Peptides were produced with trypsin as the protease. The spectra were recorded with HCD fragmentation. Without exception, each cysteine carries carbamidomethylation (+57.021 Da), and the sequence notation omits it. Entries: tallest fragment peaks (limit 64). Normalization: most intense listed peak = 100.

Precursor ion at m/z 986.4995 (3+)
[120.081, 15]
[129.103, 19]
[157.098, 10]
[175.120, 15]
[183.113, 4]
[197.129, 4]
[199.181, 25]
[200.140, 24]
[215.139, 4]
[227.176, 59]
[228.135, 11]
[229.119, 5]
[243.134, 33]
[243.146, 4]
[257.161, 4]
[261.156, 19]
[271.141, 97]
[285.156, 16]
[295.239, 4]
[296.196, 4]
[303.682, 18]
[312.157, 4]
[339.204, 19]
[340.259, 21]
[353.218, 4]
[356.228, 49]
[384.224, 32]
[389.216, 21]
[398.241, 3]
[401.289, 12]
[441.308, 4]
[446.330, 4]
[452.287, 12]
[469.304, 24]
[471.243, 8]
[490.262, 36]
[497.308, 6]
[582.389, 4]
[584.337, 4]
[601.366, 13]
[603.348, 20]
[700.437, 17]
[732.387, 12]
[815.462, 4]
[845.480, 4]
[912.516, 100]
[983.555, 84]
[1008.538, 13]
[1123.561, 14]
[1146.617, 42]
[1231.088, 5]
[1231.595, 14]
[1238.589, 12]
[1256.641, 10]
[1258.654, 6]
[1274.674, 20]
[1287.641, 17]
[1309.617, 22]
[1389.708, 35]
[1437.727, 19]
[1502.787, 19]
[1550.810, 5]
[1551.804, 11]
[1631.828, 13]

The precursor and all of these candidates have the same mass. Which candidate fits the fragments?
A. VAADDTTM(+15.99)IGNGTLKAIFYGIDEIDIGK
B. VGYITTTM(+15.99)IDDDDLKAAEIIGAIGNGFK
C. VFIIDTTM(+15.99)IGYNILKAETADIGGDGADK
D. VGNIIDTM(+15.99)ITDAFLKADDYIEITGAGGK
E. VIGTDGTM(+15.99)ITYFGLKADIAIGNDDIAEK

Candidate D. Series b and y, matched ions: 0 for A, 1 for B, 0 for C, 18 for D and 0 for E.

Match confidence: 0.99
What each peak is: 120.08 = imm(F), 129.10 = a2, 157.10 = b2, 243.15 = a3, 261.16 = y3, 271.14 = b3, 285.16 = GNI internal, 356.23 = a4, 384.22 = b4, 389.22 = y5, 398.24 = GNII internal, 490.26 = y6, 497.31 = b5, 603.35 = y7, 732.39 = y8, 845.48 = y9, 1008.54 = y10, 1123.56 = y11, 1231.09 = y23^2, 1231.60 = y23^2 isotope, 1238.59 = y12, 1287.64 = y24^2, 1309.62 = y13, 1437.73 = y14, 1550.81 = y15, 1631.83 = b15-17
Probably co-isolated: LLLELDQYAPDVAELIR [z=2] - 175.12 = y1, 227.18 = b2, 340.26 = b3, 401.29 = y3, 469.30 = b4, 582.39 = b5, 601.37 = y5, 700.44 = y6, 815.46 = y7, 912.52 = y8, 983.56 = y9, 1146.62 = y10, 1274.67 = y11, 1389.71 = y12, 1502.79 = y13